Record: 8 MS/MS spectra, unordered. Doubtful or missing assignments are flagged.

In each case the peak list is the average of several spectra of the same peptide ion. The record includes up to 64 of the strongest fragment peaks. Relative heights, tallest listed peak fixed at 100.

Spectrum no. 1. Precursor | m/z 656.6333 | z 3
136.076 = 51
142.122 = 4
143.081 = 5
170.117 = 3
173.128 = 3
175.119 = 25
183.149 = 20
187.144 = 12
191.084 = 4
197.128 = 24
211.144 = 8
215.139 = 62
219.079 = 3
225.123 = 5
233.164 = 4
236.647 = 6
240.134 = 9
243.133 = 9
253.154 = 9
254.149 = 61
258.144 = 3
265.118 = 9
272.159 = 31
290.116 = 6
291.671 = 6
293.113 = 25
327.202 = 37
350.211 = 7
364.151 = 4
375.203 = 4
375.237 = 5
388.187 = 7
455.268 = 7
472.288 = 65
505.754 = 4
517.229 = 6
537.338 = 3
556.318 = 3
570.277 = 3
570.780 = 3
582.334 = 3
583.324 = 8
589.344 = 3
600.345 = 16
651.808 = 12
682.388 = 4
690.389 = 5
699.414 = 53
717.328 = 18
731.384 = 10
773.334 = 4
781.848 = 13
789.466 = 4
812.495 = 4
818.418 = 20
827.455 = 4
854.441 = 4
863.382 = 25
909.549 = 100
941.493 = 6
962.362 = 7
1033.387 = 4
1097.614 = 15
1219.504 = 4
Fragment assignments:
- 175.119: y1
- 375.237: y3
- 472.288: y4
- 236.647: y4(2+)
- 600.345: y5
- 731.384: y6
- 818.418: y7
- 570.277: y10(2+)
- 651.808: y11(2+)
- 717.328: y12(2+)
- 781.848: y13(2+)
- 863.382: y14(2+)
- 243.133: b2
- 582.334: y5-H2O
- 583.324: y5-NH3
- 291.671: y5-H2O(2+)
- 773.334: y13-NH3(2+)
- 225.123: b2-H2O
- 388.187: b3-H2O
- 517.229: b4-H2O
- 962.362: b7-H2O
- 1033.387: b8-H2O
- 1219.504: b10-H2O
- 215.139: a2
- 191.084: int SM-CO
- 219.079: int SM
- 240.134: int AVS-H2O
- 258.144: int AVS
- 265.118: int YE-CO
- 293.113: int YE
- 136.076: imm. Y
- 570.780: y10(2+) iso1
Candidate peptides: {"EIYEMYEAVSMQPSLR with a sodium ion in place of a proton (+21.982 Da) (unlocalised)": 0.99}

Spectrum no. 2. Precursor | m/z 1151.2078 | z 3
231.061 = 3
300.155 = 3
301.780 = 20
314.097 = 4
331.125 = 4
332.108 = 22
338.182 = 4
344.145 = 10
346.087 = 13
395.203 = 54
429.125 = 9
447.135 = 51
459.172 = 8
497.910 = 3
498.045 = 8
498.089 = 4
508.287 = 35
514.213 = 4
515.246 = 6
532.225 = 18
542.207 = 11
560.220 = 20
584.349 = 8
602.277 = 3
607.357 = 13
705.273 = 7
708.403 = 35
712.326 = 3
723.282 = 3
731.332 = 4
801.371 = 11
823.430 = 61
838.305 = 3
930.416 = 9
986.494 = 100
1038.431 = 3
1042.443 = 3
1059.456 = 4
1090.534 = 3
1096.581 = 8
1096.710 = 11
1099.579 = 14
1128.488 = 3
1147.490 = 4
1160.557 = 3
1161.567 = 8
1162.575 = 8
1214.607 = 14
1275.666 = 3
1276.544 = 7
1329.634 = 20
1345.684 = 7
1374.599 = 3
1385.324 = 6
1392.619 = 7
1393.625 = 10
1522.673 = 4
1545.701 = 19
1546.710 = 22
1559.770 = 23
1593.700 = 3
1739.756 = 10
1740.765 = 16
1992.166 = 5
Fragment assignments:
- 338.182: y2
- 395.203: y3
- 508.287: y4
- 607.357: y5
- 708.403: y6
- 823.430: y7
- 986.494: y8
- 1099.579: y9
- 1214.607: y10
- 1329.634: y11
- 1545.701: y13
- 231.061: int DD
- 314.097: int TDD-H2O
- 332.108: int TDD
- 344.145: int DDL
- 346.087: int DDD
- 447.135: int TDDD
- 459.172: int DDDL
- 1546.710: y13 iso1
Candidate peptides: {"EILDVQARIVMS(+79.97)DAERTDDDLYDTVIGYR": 0.80, "EILDVQARIVMSDAERT(+79.97)DDDLYDTVIGYR": 0.05}
Localization is not certain.

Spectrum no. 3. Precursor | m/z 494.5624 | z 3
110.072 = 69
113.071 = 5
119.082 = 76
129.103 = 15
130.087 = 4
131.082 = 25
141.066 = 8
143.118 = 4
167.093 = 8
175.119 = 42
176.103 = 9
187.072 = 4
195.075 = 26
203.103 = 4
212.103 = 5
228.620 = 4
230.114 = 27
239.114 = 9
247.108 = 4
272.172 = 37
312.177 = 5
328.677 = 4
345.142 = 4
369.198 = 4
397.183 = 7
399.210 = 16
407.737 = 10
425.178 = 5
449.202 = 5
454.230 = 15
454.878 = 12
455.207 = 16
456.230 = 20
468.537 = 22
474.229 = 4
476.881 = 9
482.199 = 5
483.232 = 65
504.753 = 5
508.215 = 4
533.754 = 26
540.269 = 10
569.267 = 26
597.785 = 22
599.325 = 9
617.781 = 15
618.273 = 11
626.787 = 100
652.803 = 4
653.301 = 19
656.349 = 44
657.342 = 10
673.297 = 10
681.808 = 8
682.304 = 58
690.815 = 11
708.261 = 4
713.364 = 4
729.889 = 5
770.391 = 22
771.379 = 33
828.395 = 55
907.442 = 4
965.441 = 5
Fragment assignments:
- 175.119: y1
- 312.177: y2
- 399.210: y3
- 599.325: y5
- 713.364: y6
- 770.391: y7
- 907.442: y8
- 454.230: y8(2+)
- 504.753: y9(2+)
- 540.269: y10(2+)
- 597.785: y11(2+)
- 652.803: y12-H2O(2+)
- 653.301: y12-NH3(2+)
- 425.178: int DATH
- 110.072: imm. H
Candidate peptides: {"(+58.01)-TQDATHGNSLSHR": 0.99}
Bond coverage: 10 of 12

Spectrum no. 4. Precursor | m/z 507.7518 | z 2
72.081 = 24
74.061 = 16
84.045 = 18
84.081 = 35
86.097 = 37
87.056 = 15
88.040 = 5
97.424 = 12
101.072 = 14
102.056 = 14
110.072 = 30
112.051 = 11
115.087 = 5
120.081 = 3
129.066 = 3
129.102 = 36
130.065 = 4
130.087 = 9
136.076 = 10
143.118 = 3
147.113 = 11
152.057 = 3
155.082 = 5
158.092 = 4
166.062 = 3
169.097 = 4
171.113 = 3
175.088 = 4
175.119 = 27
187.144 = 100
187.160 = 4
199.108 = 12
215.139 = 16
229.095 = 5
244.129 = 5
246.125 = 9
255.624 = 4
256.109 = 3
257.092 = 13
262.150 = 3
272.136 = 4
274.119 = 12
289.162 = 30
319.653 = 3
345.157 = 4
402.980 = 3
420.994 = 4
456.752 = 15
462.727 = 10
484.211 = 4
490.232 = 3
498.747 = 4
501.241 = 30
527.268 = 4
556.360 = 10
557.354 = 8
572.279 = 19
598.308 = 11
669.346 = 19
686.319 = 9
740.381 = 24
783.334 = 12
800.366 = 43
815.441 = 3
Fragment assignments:
- 175.119: y1
- 289.162: y2
- 501.241: y4
- 572.279: y5
- 686.319: y6
- 800.366: y7
- 215.139: b2
- 158.092: y1-NH3
- 272.136: y2-NH3
- 484.211: y4-NH3
- 783.334: y7-NH3
- 74.061: a1
- 187.144: a2
- 498.747: parent-H2O(2+)
- 169.097: int AP
- 229.095: int NN
- 86.097: imm. L/I
- 87.056: imm. N
- 88.040: imm. D
Candidate peptides: {"TINNAPDNR": 0.99}
Bond coverage: 6 of 8

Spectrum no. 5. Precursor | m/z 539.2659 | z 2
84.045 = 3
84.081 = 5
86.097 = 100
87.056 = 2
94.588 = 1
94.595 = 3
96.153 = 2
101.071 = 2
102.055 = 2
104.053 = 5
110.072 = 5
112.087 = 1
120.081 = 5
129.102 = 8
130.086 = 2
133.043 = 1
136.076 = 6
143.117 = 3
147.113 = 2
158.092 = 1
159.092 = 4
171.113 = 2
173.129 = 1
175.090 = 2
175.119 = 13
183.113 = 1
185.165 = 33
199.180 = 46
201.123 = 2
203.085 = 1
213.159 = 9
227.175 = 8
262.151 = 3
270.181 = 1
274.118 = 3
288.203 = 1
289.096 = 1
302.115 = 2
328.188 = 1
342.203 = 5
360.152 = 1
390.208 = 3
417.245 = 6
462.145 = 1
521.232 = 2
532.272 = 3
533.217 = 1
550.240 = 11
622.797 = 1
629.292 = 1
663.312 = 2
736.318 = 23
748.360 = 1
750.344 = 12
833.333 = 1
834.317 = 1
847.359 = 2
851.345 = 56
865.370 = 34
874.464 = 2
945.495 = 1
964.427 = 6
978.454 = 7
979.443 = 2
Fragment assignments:
- 175.119: y1
- 417.245: y3
- 532.272: y4
- 663.312: y5
- 750.344: y6
- 865.370: y7
- 978.454: y8
- 213.159: b2
- 328.188: b3
- 158.092: y1-NH3
- 847.359: y7-H2O
- 185.165: a2
- 360.152: int MDL
- 84.045: imm. E-H2O
- 86.097: imm. L/I
- 102.055: imm. E
- 104.053: imm. M
- 112.087: imm. R-NH3
- 979.443: y8 iso1
Candidate peptides: {"VLDSMDLER": 0.99}
Bond coverage: 7 of 8

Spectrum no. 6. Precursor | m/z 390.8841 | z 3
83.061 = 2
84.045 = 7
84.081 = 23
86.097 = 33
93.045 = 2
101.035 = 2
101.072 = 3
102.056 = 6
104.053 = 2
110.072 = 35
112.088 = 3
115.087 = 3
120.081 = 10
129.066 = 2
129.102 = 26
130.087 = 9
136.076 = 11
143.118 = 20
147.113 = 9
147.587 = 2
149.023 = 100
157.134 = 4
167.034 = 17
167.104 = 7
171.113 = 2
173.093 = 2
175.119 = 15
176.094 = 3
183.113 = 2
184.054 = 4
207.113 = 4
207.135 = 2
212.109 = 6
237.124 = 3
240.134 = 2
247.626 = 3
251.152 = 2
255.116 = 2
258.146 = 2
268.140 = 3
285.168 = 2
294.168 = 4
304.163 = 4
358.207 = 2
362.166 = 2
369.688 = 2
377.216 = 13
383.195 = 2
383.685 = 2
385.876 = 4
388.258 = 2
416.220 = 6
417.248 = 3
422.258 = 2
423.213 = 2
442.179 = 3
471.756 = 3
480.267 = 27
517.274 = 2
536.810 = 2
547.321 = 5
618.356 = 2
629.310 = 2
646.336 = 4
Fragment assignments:
- 147.113: y1
- 388.258: y3
- 285.168: b2
- 646.336: b5
- 129.102: y1-H2O
- 130.087: y1-NH3
- 258.146: y2-NH3
- 268.140: b2-NH3
- 629.310: b5-NH3
- 383.195: b6-H2O(2+)
- 383.685: b6-NH3(2+)
- 101.072: a1
- 362.166: int FVD
- 84.045: imm. Q-NH3
- 84.081: imm. K-NH3
- 86.097: imm. L/I
- 110.072: imm. H
- 112.088: imm. R-NH3
- 120.081: imm. F
Candidate peptides: {"QRFVDHLQK": 0.99}
Bond coverage: 4 of 8

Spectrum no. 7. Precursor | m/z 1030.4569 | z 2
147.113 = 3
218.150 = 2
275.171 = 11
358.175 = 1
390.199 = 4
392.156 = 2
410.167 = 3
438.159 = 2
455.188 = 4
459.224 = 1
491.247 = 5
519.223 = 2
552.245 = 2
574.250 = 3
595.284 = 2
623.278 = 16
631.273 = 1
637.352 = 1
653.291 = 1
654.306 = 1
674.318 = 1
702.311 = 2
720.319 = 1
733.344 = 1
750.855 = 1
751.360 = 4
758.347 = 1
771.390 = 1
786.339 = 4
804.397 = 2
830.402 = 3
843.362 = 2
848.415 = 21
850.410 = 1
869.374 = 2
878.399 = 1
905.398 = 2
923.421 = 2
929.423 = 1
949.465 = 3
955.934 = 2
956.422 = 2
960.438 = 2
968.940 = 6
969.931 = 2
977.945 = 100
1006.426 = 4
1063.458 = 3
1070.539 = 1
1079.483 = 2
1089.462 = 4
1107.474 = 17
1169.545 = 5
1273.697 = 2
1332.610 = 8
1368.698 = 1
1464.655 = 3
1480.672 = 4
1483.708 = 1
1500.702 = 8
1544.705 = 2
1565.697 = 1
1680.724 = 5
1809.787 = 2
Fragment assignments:
- 147.113: y1
- 218.150: y2
- 275.171: y3
- 390.199: y4
- 491.247: y5
- 654.306: y6
- 751.360: y7
- 848.415: y8
- 949.465: y9
- 1169.545: y11
- 1332.610: y12
- 1500.702: y14
- 750.855: y14(2+)
- 830.402: y8-H2O
- 358.175: int PPY
- 455.188: int AYGY
- 459.224: int YTPP
- 552.245: int PAYGY
- 574.250: int PPYTD
- 631.273: int PPYTDG
- 653.291: int PAYGYT
Candidate peptides: {"(+42.01)-AQGNM(+15.99)PAYGYTPPYTDGAK": 0.99}
Bond coverage: 12 of 18

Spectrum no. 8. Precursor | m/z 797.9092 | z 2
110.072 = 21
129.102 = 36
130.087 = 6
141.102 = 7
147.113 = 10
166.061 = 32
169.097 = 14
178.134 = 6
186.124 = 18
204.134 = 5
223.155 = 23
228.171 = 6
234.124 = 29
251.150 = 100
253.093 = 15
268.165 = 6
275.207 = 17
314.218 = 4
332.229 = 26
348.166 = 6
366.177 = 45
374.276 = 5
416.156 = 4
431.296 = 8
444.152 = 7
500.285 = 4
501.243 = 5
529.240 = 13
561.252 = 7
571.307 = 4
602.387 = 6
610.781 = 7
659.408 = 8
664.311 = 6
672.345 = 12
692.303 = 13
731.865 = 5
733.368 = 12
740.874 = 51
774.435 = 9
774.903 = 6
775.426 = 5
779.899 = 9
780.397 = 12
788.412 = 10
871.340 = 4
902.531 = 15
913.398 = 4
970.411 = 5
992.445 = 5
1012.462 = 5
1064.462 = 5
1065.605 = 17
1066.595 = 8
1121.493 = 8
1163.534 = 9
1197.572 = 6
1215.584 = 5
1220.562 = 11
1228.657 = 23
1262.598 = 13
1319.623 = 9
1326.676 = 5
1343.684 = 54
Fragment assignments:
- 147.113: y1
- 775.426: y6
- 251.150: b2
- 366.177: b3
- 529.240: b4
- 692.303: b5
- 1064.462: b8
- 1163.534: b9
- 1262.598: b10
- 129.102: y1-H2O
- 130.087: y1-NH3
- 348.166: b3-H2O
- 223.155: a2
- 501.243: a4
- 664.311: a5
- 416.156: int HDY
- 110.072: imm. H
Candidate peptides: {"LHDYYKDEVVK(+58.01)K": 0.99}
Bond coverage: 9 of 11

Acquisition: The sample derives from Escherichia coli. Fragmentation technique: HCD.